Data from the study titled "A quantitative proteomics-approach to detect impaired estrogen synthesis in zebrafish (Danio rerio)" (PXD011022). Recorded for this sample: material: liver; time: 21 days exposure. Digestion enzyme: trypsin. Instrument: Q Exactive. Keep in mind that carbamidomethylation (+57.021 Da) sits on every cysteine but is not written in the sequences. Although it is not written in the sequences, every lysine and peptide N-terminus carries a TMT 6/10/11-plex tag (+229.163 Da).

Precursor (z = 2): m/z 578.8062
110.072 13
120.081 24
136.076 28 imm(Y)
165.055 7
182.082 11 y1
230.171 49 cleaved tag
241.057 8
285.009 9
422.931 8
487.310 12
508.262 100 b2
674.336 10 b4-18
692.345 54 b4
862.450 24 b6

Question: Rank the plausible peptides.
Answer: YDPSIGIY
ID confidence: 99%
Alternative assignments: none

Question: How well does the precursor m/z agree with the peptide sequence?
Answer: From the calculated m/z, 578.8080, an error of -3.1 ppm follows.

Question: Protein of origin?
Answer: Large ribosomal subunit protein uL5 (rpl11, Q6IQI6), residues 119 to 126.

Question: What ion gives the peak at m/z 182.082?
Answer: m/z: 182.082 | Ion: y1 | Description: the last residue (Y), charge 1+

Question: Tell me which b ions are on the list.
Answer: b2, b4 and b6.